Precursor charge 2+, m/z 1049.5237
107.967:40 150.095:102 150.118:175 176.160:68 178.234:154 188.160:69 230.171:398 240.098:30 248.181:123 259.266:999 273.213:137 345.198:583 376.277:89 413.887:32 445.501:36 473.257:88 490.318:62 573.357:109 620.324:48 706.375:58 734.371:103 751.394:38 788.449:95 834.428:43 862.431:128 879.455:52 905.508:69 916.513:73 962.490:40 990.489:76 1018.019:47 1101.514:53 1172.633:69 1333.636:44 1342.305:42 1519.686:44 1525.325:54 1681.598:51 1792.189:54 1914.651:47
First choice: [TMT6plex]-DQFNQQQQSQM[Oxidation]NK[TMT6plex]
Conf.: 99%
Lower-ranked matches: none
PTMs: a TMT 6/10/11-plex tag on the N-terminus, oxidation on M11 and a TMT 6/10/11-plex tag on K13 | Elemental formula: C81[13C]8H142N24[15N]2O30S | Calculated mass: 2097.0315 Da | Explained intensity: 45% | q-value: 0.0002 | Protein's organism: Bacillus subtilis | Precursor neutral mass: 2097.033 Da | Residues whose order the peaks leave open: Q7-S9, Q10-M11
Annotated peaks: 230.171 is cleaved tag, 345.198 is b1, 376.277 is y1, 473.257 is b2, 490.318 is y2, 573.357 is y3-CH4SO, 620.324 is b3, 706.375 is a4, 734.371 is b4, 788.449 is y5-CH4SO, 834.428 is y5-H2O, 862.431 is b5, 916.513 is y6-CH4SO, 962.490 is y6-H2O, 990.489 is b6, 1101.514 is b7-NH3, 1333.636 is b9

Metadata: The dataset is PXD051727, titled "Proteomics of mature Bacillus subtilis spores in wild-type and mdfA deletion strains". Organism(s): Bacillus subtilis PY79. Sample conditions: strain: PY79; material: mature spores; extract: high pH reversed-phase peptide fraction; fraction: 3. Digestion enzyme: trypsin. Measurements were performed with Orbitrap Fusion as the instrument.